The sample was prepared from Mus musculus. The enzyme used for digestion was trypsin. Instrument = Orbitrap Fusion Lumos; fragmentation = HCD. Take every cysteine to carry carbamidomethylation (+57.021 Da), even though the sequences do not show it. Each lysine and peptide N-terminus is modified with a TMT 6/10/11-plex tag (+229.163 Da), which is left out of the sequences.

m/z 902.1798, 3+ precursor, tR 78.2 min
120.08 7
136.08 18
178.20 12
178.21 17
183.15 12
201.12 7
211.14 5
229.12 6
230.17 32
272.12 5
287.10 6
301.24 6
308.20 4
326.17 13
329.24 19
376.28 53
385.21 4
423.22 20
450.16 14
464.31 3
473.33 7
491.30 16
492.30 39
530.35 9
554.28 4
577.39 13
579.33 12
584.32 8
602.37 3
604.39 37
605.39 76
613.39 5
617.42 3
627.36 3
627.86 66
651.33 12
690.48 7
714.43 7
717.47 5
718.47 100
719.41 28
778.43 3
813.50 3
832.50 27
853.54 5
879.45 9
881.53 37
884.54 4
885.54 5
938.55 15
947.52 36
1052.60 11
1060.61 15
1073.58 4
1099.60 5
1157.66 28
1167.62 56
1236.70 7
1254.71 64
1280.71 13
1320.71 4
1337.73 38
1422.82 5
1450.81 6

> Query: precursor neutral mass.
From (m/z − 1.00728) × 3 we get 2703.518 Da.

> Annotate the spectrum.
* 376.28 = y_1 +K
* 491.30 = y_2 +D
* 604.39 = y_3 +L
* 719.41 = y_4 +D
* 832.50 = y_5 +L
* 947.52 = y_6 +D
* 1060.61 = y_7 +I
* 1157.66 = y_8 +P
* 579.33 = y_8(2+)
* 1254.71 = y_9 +P
* 627.86 = y_9(2+)
* 329.24 = b_1 +V
* 492.30 = b_2 +Y
* 605.39 = b_3 +I
* 718.47 = b_4 +I
* 881.53 = b_5 +Y
* 938.55 = b_6 +G
* 1052.60 = b_7 +N
* 1167.62 = b_8 +D
* 1280.71 = b_9 +L
* 1337.73 = b_10 +G
* 1450.81 = b_11 +L
* 1236.70 = y_9-18
* 1320.71 = b_10-17
* 301.24 = a_1
* 464.31 = a_2
* 577.39 = a_3
* 690.48 = a_4
* 853.54 = a_5
* 1422.82 = a_11
* 183.15 = int. LP-28
* 201.12 = int. DL-28
* 211.14 = int. LP
* 229.12 = int. DL
* 287.10 = int. GND
* 308.20 = int. LPP
* 326.17 = int. PID
* 423.22 = int. PPID
* 450.16 = int. YGND
* 554.28 = int. PIDLD
* 651.33 = int. PPIDLD
* 136.08 = immonium Y
* 230.17 = cleaved tag

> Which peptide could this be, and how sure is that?
VYIIYGNDLGLPPIDLDLDK (confidence 0.99)